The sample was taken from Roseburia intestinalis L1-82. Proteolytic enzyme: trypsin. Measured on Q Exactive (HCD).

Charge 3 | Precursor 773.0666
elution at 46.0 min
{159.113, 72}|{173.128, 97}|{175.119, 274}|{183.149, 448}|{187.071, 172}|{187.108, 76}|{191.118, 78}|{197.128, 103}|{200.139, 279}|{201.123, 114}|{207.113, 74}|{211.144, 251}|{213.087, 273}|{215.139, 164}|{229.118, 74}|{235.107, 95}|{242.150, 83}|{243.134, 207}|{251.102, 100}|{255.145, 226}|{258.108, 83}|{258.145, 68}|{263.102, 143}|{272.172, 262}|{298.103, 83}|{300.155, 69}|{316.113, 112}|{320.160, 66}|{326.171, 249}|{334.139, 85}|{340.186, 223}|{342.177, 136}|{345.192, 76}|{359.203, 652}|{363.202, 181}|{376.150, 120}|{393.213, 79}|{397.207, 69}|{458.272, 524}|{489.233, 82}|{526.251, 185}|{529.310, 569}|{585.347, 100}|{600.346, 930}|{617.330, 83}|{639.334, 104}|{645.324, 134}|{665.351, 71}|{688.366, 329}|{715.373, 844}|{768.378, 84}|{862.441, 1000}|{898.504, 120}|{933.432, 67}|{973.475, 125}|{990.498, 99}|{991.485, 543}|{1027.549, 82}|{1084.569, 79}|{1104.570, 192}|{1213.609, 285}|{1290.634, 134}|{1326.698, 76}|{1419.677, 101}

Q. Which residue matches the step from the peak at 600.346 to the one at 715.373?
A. Between the peaks lies a gap of 115.027, matching aspartate (D), for which the residue mass is 115.027.

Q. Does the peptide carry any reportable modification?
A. Yes. Reportable: deamidation on Q13.

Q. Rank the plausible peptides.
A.
1. AKYPDLPIEGELQ(+0.98)FDAAVSPR (0.99)

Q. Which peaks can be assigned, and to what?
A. 159.113 (int VS-CO) | 175.119 (y1) | 183.149 (int LP-CO) | 187.071 (int EG) | 187.108 (int VS) | 200.139 (b2) | 201.123 (int DL-CO) | 211.144 (int LP) | 213.087 (int PD) | 215.139 (int IE-CO) | 229.118 (int DL) | 235.107 (int FD-CO) | 242.150 (int AAV) | 243.134 (int IE) | 255.145 (y2-NH3) | 258.108 (int DAA) | 258.145 (int AVS) | 263.102 (int FD) | 272.172 (y2) | 298.103 (int EGE-H2O) | 300.155 (int IEG) | 316.113 (int EGE) | 326.171 (int PDL) | 334.139 (int FDA) | 340.186 (int PIE) | 342.177 (y3-NH3) | 345.192 (b3-H2O) | 359.203 (y3) | 363.202 (b3) | 376.150 (int YPD) | 393.213 (b7++) | 397.207 (int PIEG) | 458.272 (y4) | 489.233 (int YPDL) | 526.251 (int PIEGE) | 529.310 (y5) | 600.346 (y6) | 639.334 (int PIEGEL) | 665.351 (int PDLPIE) | 688.366 (b6) | 715.373 (y7) | 862.441 (y8) | 898.504 (b8) | 973.475 (y9-H2O) | 991.485 (y9) | 1027.549 (b9) | 1084.569 (b10) | 1104.570 (y10) | 1213.609 (b11) | 1290.634 (y12) | 1326.698 (b12) | 1419.677 (y13)

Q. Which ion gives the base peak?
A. Assignment for m/z 862.441: y8, i.e. the last 8 residues (FDAAVSPR), charge 1+.

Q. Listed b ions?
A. b2, b3, b6, b7, b8, b9, b10, b11 and b12.

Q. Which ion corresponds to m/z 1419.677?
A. The m/z 1419.677 peak is y13, meaning the last 13 residues (EGELQFDAAVSPR), charge 1+.